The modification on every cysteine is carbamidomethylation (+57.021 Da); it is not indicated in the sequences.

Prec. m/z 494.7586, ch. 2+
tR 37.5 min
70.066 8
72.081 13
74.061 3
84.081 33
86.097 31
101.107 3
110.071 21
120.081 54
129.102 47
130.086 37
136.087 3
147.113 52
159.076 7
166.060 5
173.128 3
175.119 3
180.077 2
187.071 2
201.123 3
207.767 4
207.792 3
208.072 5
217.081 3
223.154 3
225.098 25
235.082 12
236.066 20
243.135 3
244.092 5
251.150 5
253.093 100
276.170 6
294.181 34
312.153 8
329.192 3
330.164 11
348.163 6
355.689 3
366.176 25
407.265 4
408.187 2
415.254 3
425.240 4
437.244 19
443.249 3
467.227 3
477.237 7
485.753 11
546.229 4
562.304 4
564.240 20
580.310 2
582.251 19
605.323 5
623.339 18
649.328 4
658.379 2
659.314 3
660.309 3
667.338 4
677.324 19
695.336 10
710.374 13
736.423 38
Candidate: DHLESLFK
How sure: secure
Modifications: none | Precursor error: +0.1 ppm | Share of listed intensity explained: 84% | Bonds covered: 6 of 7 | Organism: Amycolatopsis mediterranei | Stretches of unproven order: E4-S5
Peak labels: 253.093 (b2), 120.081 (imm(F)), 147.113 (y1), 129.102 (y1-H2O), 736.423 (y6), 130.086 (y1-NH3), 294.181 (y2), 84.081 (imm(K-NH3)), 86.097 (imm(L/I)), 225.098 (a2), 366.176 (b3), 110.071 (imm(H)), 564.240 (b5-H2O), 437.244 (y7++), 582.251 (b5), 677.324 (b6-H2O), 623.339 (y5), 235.082 (b2-H2O), 330.164 (int(LES)), 485.753 (parent-H2O++), 695.336 (b6), 312.153 (int(LES-H2O)), 477.237 (int(ESLF)), 348.163 (b3-H2O), 276.170 (y2-H2O), 251.150 (int(HL)), 605.323 (y5-H2O), 407.265 (y3), 667.338 (a6), 243.135 (int(LE)), 467.227 (int(HLES)), 173.128 (int(SL-CO)), 223.154 (int(HL-CO)), 101.107 (imm(K)), 443.249 (int(LESL)), 201.123 (int(SL)), 217.081 (int(ES))

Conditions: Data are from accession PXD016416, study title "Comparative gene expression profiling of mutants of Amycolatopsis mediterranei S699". Organism(s): Amycolatopsis mediterranei S699. Digestion was done with trypsin. MS instrument: Q Exactive.